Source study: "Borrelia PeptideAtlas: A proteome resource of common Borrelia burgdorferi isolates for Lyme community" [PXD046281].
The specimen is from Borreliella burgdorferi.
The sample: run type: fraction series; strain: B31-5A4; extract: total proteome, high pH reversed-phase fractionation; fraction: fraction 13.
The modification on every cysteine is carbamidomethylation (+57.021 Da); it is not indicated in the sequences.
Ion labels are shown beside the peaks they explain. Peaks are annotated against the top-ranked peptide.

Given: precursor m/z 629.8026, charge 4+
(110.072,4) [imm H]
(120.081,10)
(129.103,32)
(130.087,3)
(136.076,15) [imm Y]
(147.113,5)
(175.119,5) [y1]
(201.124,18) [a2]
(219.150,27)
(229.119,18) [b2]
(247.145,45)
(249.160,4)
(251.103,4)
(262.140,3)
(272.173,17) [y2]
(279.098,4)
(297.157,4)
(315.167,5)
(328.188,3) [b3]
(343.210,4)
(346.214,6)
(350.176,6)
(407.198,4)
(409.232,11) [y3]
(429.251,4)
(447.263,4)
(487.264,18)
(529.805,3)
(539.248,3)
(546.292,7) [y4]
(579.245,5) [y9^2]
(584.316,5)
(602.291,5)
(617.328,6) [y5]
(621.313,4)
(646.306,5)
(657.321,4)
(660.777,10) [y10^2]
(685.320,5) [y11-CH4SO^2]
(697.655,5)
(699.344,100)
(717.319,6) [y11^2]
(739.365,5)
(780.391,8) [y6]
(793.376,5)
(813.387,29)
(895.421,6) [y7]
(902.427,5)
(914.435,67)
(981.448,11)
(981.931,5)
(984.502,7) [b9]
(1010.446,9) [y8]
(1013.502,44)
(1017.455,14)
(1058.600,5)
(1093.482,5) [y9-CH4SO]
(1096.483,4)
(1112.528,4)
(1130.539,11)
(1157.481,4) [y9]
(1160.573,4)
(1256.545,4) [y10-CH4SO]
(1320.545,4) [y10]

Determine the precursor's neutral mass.
2515.181 Da, i.e. (m/z − 1.00728) × 4.

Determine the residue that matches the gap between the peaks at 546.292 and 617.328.
A residue mass of 71.037, that of alanine (A), matches the observed gap of 71.036.

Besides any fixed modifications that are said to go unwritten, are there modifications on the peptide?
Yep: oxidation on M13.

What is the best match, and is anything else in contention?
VEVVKEENGVIYM(ox)DDYAHHPR (very strong)

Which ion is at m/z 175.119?
The ion y1 gives the peak at m/z 175.119; it corresponds to the last residue (R), charge 1+.